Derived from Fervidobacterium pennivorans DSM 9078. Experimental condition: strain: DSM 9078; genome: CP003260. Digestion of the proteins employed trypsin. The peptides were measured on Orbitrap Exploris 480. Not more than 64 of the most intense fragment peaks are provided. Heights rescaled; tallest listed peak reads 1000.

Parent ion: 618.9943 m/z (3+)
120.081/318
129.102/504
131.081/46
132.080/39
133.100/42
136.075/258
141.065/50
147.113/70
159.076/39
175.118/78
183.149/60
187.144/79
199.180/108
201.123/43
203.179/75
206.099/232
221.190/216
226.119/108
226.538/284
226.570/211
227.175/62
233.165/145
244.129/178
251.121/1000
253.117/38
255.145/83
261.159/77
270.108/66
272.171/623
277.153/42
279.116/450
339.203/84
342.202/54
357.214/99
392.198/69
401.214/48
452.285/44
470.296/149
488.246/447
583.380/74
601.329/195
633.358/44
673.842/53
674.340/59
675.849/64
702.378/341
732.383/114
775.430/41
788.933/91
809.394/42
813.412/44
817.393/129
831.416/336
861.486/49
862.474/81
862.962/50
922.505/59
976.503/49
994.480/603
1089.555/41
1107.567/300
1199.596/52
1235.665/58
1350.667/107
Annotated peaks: {"175.118": "y1", "272.171": "y2", "401.214": "y3", "488.246": "y4", "601.329": "y5", "702.378": "y6", "831.416": "y7", "994.480": "y8", "1107.567": "y9", "1235.665": "y10", "675.849": "y11++", "732.383": "y12++", "788.933": "y13++", "862.474": "y14++", "279.116": "b2", "392.198": "b3", "861.486": "b7", "255.145": "y2-NH3", "813.412": "y7-H2O", "1089.555": "y9-H2O", "251.121": "a2", "199.180": "internal-IL-CO", "201.123": "internal-IS", "227.175": "internal-IL", "233.165": "internal-FI-CO", "244.129": "internal-DK", "261.159": "internal-FI", "277.153": "internal-LY", "342.202": "internal-ILD", "357.214": "internal-LDK", "470.296": "internal-ILDK", "120.081": "imm. F", "136.075": "imm. Y"}
Top candidate: MFILDKLYETISEPR
Match confidence: secure, 99%
Elemental formula: C85H135N19O25S | Mass error: +0.7 ppm | Explained intensity: 69% | Protein: Polyribonucleotide nucleotidyltransferase (pnp, H9U9Z9) | Residues: 536-550